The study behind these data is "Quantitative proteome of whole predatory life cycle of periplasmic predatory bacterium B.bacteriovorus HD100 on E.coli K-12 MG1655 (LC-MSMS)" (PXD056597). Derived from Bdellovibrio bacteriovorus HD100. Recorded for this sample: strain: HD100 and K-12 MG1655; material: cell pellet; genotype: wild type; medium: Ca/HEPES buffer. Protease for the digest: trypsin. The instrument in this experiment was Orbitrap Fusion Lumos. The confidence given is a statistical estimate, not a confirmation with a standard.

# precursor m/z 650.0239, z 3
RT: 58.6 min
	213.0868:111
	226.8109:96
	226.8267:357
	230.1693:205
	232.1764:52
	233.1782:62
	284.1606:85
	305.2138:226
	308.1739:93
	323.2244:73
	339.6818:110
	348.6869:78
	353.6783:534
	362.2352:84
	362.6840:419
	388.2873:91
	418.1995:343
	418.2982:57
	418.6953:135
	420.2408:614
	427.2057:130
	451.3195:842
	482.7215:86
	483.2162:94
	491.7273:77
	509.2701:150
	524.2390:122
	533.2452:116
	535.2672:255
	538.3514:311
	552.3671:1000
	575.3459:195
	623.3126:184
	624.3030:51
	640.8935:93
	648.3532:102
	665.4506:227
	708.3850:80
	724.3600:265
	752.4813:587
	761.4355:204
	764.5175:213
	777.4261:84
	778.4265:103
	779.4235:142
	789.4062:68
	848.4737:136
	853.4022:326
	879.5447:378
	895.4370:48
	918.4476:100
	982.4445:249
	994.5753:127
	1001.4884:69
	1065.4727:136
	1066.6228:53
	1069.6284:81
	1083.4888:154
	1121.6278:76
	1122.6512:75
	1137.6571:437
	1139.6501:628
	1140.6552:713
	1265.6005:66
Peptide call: [TMTpro]-GM[Oxidation]NTEETLSLTK[TMTpro] [firm, 99%]
PTMs: a TMTpro tag on the N-terminus, oxidation on M2 and a TMTpro tag on K12; Formula: C70[13C]14H144N16[15N]4O29S; Error: +1.0 ppm; Explained intensity: 35%; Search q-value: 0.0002; Protein: thymidine phosphorylase (pdp, Q6MGR7); Position in protein: 51-62; Species: Bdellovibrio bacteriovorus; Observed mass: 1947.050 Da; Residues the ladder does not order: none
Fragment assignments: 552.3671 y2, 451.3195 y1, 752.4813 y4, 853.4022 b5, 724.3600 b4, 982.4445 b6, 665.4506 y3, 305.2138 tag ion, 623.3126 b3, 1083.4888 b7, 509.2701 b2, 1065.4727 b7-H2O, 918.4476 b6-CH4SO, 362.2352 b1, 789.4062 b5-CH4SO, 1265.6005 b9-H2O